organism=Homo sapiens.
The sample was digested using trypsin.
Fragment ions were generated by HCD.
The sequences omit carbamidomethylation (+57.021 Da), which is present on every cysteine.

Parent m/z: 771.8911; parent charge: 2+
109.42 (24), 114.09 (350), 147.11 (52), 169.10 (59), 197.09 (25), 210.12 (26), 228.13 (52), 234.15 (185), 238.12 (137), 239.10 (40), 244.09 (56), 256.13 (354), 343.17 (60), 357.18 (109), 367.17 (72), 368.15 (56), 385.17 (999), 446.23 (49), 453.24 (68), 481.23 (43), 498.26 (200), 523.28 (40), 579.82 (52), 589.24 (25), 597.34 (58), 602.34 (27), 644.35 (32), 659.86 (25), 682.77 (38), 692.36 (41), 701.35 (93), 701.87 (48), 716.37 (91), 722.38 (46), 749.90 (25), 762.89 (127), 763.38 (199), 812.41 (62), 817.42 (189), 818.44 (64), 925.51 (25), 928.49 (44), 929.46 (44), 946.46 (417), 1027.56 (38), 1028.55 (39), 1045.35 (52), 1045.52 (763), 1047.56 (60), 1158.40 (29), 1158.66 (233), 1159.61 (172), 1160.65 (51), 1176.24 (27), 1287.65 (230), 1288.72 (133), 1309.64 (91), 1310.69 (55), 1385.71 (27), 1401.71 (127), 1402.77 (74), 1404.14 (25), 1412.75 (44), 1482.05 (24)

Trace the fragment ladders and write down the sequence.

For precursor m/z 771.8911 and charge 2+: neutral mass 1541.768 Da.

y ions: C-terminus first, starting mass water plus a proton (19.018):
y1 147.11: +128.09 = K
y2 234.15: +87.04 = S
y4 446.23: +212.08 = a gap that fits D + P (order open)
y6 716.37: +270.14 = a gap that fits N + R (order open)
y7 817.42: +101.05 = T
y8 946.46: +129.04 = E
y9 1045.52: +99.06 = V
y11 1287.65: +242.13 = a gap that fits E + L/I, or K + N (order open)
y12 1401.71: +114.06 = N
Step from the last y ion to MH+: 141.06 = V with the terminal +42.01

b series | from N-terminus | start H+ (1.007):
b? 256.13: +255.12 = residues not identified by this step
b? 385.17: +129.04 = E
b? 498.26: +113.09 = L/I
b? 1309.64: +811.38 = residues not identified by this step
From: last b ion; to: whole peptide (MH+ - H2O); difference: 215.12 = a gap that fits K + S (order open)

Sequence with mass gaps: [+42.0106]-VNELVET[270.14][212.08]SK. Each L may be isoleucine.

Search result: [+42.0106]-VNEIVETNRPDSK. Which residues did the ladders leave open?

270.14: NR, 270.144 by calculation
212.08: PD, 212.080 by calculation
The peptide's calculated mass is 1541.769 Da.

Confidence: secure, 99%
Annotation: 385.17 b3, 1045.52 y9, 946.46 y8, 256.13 b2, 114.09 a1, 1287.65 y11, 498.26 b4, 763.38 precursor-NH3^2+, 817.42 y7, 234.15 y2, 238.12 b2-H2O, 1401.71 y12, 762.89 precursor-H2O^2+, 357.18 a3, 701.35 y12^2+, 716.37 y6, 1309.64 b11, 367.17 b3-H2O, 368.15 b3-NH3, 244.09 int NE, 147.11 y1, 228.13 a2, 446.23 y4, 481.23 b4-NH3, 239.10 b2-NH3